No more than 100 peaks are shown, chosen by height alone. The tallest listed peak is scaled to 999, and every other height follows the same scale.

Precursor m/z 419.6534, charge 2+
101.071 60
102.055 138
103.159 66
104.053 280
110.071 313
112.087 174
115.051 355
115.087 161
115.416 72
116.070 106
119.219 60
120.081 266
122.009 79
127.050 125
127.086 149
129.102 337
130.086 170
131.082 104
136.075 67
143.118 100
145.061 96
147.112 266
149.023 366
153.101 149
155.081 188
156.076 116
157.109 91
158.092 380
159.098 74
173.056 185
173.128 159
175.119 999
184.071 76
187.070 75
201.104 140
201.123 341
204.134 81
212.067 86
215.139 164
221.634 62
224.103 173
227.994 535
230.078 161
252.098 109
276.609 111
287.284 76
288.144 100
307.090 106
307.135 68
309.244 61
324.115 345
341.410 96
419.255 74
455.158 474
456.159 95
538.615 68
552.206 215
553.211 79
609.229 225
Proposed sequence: GGDGPMC(+45.99)R [very high, 99%]
Formula: C30H51N11O11S3; Calculated monoisotopic mass: 837.2932 Da; Explained intensity: 40%; Bonds covered: 6 of 7; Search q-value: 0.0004; Protein match: DNA mismatch repair protein Msh6 (MSH6, P52701); Taxon: Homo sapiens; Precursor neutral mass: 837.292 Da; Order not shown by the fragments: none
Annotation:
m/z 175.119: y1+
m/z 455.158: y3+
m/z 158.092: y1-NH3+
m/z 115.051: b2+
m/z 324.115: y2+
m/z 104.053: M immonium
m/z 609.229: y5+
m/z 552.206: y4+
m/z 112.087: R-NH3 immonium
m/z 230.078: b3+
m/z 276.609: y4++
m/z 307.090: y2-NH3+
m/z 456.159: y3+ isotope
m/z 157.109: y1-H2O+
m/z 212.067: b3-H2O+
m/z 553.211: y4+ isotope

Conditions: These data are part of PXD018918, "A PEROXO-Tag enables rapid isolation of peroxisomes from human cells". The analysed material came from Homo sapiens. Sample conditions: strain: HEK293T; material: whole-cell lysate; extract: none (whole-cell digest); pool: Control-PEROXO and HA-PEROXO cells combined, high pH fractionated. Cleavage enzyme: trypsin. Source instrument: Q Exactive HF-X.